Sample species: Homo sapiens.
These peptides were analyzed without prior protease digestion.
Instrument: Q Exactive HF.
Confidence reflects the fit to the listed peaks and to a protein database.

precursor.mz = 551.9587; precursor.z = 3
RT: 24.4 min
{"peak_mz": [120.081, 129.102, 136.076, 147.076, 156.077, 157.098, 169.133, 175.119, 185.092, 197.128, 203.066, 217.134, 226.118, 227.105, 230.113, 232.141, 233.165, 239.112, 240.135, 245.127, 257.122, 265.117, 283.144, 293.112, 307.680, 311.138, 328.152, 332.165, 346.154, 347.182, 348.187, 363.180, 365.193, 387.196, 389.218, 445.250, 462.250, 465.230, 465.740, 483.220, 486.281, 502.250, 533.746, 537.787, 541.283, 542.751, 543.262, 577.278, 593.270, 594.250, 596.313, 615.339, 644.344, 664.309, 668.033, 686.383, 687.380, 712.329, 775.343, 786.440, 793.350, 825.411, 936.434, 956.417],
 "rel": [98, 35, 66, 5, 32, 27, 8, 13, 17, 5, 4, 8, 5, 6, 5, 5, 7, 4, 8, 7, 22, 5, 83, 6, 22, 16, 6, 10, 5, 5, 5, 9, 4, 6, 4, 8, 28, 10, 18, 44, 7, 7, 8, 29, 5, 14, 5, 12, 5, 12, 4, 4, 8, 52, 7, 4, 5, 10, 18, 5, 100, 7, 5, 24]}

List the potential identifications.
SPFLQKQLTQPETH 0.99

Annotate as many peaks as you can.
120.081 is Imm-F; 156.077 is y_1+; 157.098 is a_2+; 185.092 is b_2+; 239.112 is y_2-H2O+; 257.122 is y_2+; 328.152 is int(PET); 332.165 is b_3+; 389.218 is int(FLQ); 445.250 is b_4+; 483.220 is y_4+; 541.283 is y_9++; 593.270 is y_5-H2O+; 594.250 is y_5-NH3+; 596.313 is y_10-H2O++; 712.329 is y_6+; 825.411 is y_7+; 936.434 is y_8-NH3+

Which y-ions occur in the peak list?
y1, y2, y4, y6, y7 and y9.

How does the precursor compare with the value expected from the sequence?
We calculate m/z 551.9580, so the error is +1.2 ppm.